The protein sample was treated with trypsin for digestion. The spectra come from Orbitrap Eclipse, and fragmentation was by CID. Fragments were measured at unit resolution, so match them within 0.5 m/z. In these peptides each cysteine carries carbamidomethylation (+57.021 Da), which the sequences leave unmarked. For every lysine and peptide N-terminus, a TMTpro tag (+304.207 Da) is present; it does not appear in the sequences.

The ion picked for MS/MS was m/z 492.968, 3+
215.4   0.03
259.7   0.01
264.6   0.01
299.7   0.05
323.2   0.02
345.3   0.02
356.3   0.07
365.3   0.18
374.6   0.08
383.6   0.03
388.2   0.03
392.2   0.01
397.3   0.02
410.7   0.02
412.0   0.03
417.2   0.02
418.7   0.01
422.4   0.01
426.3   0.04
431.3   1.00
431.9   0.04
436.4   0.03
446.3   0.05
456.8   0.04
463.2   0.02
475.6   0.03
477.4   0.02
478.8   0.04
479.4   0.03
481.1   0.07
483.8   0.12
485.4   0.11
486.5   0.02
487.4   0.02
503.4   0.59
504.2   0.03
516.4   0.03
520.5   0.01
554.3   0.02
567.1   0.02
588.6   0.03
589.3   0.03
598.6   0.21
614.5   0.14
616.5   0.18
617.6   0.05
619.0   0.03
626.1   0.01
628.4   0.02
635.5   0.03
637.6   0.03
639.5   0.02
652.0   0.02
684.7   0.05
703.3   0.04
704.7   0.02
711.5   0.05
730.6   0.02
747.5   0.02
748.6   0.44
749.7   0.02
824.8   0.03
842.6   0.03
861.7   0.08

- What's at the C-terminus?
  R, that is, arginine.

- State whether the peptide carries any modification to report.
  No modifications to list.

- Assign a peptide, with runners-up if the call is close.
  SWGLILGTLGR [near certain]

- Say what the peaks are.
  y7++ 365.3
b5++ 431.3
y5-H2O 485.4
y5-H2O 13C 486.5
y5 503.4
y5 13C 504.2
b7++ 516.4
b9-H2O++ 614.5
y6 616.5
y6 13C 617.6
b3 635.5
b4 748.6
b4 13C 749.7
y8 842.6
b5 861.7

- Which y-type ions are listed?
  y5, y6, y7 and y8.